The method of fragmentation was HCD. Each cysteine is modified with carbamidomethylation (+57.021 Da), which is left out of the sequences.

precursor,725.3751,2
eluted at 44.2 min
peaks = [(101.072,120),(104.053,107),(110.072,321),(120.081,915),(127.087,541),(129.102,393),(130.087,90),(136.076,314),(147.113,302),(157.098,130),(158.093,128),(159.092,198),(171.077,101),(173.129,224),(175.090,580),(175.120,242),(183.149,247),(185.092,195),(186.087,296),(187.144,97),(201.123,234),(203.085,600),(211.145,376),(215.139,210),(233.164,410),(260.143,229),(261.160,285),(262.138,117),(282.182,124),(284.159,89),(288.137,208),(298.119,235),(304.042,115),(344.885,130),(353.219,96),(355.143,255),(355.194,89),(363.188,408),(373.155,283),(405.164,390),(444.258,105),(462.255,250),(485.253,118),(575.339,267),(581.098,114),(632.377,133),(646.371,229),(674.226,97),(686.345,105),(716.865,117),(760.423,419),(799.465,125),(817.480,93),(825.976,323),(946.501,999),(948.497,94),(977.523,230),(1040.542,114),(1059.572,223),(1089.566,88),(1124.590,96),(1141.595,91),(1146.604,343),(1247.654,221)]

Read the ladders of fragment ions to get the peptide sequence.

For the precursor at m/z 725.3751 in charge state 2+, the neutral mass is 1448.736 Da.

From the C-terminus, the y series, with water plus one proton (19.018) as its origin:
y1 147.113: +128.095 = K
y2 262.138: +115.025 = D
y3 363.188: +101.050 = T
y4 462.255: +99.067 = V
y5 575.339: +113.084 = L/I
y6 646.371: +71.032 = A
y7 760.423: +114.052 = N
y8 946.501: +186.078 = W
y9 1059.572: +113.071 = L/I
y10 1146.604: +87.032 = S
y11 1247.654: +101.050 = T
Final y -> MH+: 202.09 = possibly A + M, or T + T

So far the sequence reads [202.09]TSLWNALVTDK, with masses in place of the unread parts. L = Leu or Ile.

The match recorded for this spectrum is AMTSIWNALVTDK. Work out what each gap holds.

AM weighs 202.078, for the gap of 202.09.
Calculated mass 1448.733 Da; observed 1448.736 Da.

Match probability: 0.99
Peak assignments:
147.113 y1 +K
262.138 y2 +D
363.188 y3 +T
462.255 y4 +V
575.339 y5 +L
646.371 y6 +A
760.423 y7 +N
946.501 y8 +W
1059.572 y9 +I
1146.604 y10 +S
1247.654 y11 +T
203.085 b2 +AM
129.102 y1-18
130.087 y1-17
373.155 b4-18
175.090 a2
716.865 precursor-17(2+)
485.253 int. IWNA
104.053 imm M
159.092 imm W